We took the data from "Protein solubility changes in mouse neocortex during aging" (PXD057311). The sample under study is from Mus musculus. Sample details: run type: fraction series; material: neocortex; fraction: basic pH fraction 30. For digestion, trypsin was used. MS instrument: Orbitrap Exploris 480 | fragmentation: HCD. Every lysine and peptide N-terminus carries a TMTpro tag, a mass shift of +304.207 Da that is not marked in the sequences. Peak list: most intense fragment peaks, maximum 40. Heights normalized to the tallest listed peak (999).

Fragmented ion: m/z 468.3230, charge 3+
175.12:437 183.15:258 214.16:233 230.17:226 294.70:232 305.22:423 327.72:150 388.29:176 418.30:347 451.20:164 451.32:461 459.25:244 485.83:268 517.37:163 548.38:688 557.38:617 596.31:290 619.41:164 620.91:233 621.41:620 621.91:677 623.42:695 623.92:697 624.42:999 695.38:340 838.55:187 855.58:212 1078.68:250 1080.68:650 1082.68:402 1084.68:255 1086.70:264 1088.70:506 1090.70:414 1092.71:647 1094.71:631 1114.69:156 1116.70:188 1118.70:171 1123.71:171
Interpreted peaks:
- 451.32: y1
- 548.38: y2
- 619.41: y3
- 418.30: b1
- 855.58: b5
- 557.38: b2-NH3
- 327.72: b3-NH3^2+
- 838.55: b5-NH3
- 305.22: intact tag
Likeliest peptide: LRPIAPK
ID confidence: 99%
PTMs: only the fixed ones | Chemical formula: C53[13C]14H117N13[15N]4O14 | Calculated monoisotopic mass: 1401.9317 Da | Matched intensity: 22% | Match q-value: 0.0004 | Taxon: Mus musculus | Neutral mass: 1401.947 Da